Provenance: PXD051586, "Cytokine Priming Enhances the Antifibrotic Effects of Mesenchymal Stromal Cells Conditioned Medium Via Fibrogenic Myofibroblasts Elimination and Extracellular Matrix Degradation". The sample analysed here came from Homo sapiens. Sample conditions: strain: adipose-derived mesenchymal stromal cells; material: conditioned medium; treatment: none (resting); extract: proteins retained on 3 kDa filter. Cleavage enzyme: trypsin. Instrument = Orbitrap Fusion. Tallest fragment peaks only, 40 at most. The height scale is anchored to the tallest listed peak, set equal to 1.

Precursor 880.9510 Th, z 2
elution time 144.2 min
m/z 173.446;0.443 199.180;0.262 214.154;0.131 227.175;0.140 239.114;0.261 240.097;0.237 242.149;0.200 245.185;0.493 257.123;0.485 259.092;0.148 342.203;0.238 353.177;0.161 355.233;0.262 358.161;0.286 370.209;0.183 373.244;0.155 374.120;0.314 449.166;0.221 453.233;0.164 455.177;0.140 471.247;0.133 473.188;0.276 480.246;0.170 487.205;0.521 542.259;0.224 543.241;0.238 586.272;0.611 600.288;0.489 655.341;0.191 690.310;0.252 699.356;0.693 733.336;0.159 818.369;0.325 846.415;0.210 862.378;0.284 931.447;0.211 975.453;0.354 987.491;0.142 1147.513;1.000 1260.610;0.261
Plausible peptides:
- ILDEEVFEGDIQQLL [99%]
Modified residues: none
Mass error: -0.3 ppm
Explained intensity: 57%
Bond coverage: 11 of 14
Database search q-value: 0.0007
Protein match: Collagen alpha-1(V) chain (COL5A1, P20908)
Residues: 211-225
Organism: Homo sapiens
Precursor neutral mass: 1759.887 Da
Residues the ladder does not order: G9-D10
Identified fragments:
199.180  a2
227.175  b2
245.185  y2
342.203  b3
355.233  y3-H2O
358.161  LDE internal
370.209  IQQ internal
373.244  y3
374.120  DEE internal
449.166  FEGD internal
453.233  b4-H2O
471.247  b4
473.188  DEEV internal
487.205  LDEE internal
600.288  b5
699.356  b6
846.415  b7
975.453  b8
1147.513  b10
1260.610  b11